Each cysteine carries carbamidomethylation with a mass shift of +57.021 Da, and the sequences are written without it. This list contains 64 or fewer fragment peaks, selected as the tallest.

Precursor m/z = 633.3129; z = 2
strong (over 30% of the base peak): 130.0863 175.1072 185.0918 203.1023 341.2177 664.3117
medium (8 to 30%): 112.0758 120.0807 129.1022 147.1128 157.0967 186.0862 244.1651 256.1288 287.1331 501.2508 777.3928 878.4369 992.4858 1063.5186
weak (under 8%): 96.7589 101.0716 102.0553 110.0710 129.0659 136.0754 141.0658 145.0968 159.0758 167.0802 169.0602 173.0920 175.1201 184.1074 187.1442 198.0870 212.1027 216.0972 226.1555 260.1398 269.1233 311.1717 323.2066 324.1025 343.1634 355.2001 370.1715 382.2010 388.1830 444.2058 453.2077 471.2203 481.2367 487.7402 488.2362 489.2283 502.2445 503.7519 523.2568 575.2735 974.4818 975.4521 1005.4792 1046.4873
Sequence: TTANTIYCPPK (0.99)
PTMs: only the fixed ones | Theoretical neutral mass: 1264.6122 Da | Error: -0.7 ppm | Intensity explained: 84% | Backbone bonds with an ion: 9 of 10 | Protein: PCI domain-containing protein (TRIADDRAFT_59787, B3S6F5) | Location: 195-205 | Measured neutral mass: 1264.611 Da | Order not fixed by the main ion series: none
Peak annotations: 129.1022 y1-H2O+ | 130.0863 y1-NH3+ | 136.0754 imm(Y) | 145.0968 internal TA-CO | 147.1128 y1+ | 173.0920 internal TA | 175.1072 a2+ | 185.0918 b2-H2O+ | 186.0862 internal AN | 198.0870 internal NT-H2O | 203.1023 b2+ | 216.0972 internal NT | 226.1555 y2-H2O+ | 244.1651 y2+ | 256.1288 b3-H2O+ | 269.1233 internal TAN-H2O | 287.1331 internal TAN | 323.2066 y3-H2O+ | 324.1025 internal YC | 341.2177 y3+ | 370.1715 b4-H2O+ | 388.1830 b4+ | 471.2203 b5-H2O+ | 487.7402 y8-H2O++ | 488.2362 y8-NH3++ | 489.2283 b5+ | 501.2508 y4+ | 523.2568 y9-H2O++ | 664.3117 y5+ | 777.3928 y6+ | 878.4369 y7+ | 974.4818 y8-H2O+ | 975.4521 y8-NH3+ | 992.4858 y8+ | 1046.4873 y9-NH3+ | 1063.5186 y9+

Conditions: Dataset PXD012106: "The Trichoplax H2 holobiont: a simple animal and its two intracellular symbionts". The sample under study is from Trichoplax sp. H2. Conditions of this sample: material: whole animals. The digest was prepared with trypsin. Data were collected with HCD fragmentation on Q Exactive.